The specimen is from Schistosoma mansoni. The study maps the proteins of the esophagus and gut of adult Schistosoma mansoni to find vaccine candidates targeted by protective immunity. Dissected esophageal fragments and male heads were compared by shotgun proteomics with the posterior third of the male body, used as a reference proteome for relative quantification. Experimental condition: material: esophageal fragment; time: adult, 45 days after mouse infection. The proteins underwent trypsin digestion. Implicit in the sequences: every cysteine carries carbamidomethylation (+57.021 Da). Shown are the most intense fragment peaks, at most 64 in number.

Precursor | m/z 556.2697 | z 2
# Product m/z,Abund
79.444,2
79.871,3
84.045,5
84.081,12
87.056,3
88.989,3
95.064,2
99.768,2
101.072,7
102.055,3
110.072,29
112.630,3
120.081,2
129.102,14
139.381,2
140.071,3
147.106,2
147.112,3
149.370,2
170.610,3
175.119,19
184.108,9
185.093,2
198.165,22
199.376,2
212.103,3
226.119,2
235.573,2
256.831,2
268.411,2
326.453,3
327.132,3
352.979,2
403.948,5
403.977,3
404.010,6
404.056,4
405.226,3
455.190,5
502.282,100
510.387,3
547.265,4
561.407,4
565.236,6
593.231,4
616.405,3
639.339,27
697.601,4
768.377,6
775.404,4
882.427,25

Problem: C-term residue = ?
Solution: It is arginine (R).

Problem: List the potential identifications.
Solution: QTNEHPMVR
Assignment confidence: very strong

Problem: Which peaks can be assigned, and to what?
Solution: 175.119 -> y1, 405.226 -> y3, 502.282 -> y4, 639.339 -> y5, 768.377 -> y6, 882.427 -> y7, 212.103 -> b2-H2O, 327.132 -> b3-NH3, 455.190 -> b4-H2O, 593.231 -> b5-NH3, 101.072 -> a1, 547.265 -> precursor-H2O^2, 84.045 -> imm. E-H2O, 87.056 -> imm. N, 102.055 -> imm. E, 110.072 -> imm. H

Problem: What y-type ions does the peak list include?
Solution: y1, y3, y4, y5, y6 and y7.

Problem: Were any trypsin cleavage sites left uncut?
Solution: No.

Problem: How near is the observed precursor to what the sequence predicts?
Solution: That is an error of +0.7 ppm, since the calculated m/z is 556.2693.

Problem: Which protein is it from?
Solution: Deoxyhypusine hydroxylase (dohh, G4VSX8), residues 272 to 280.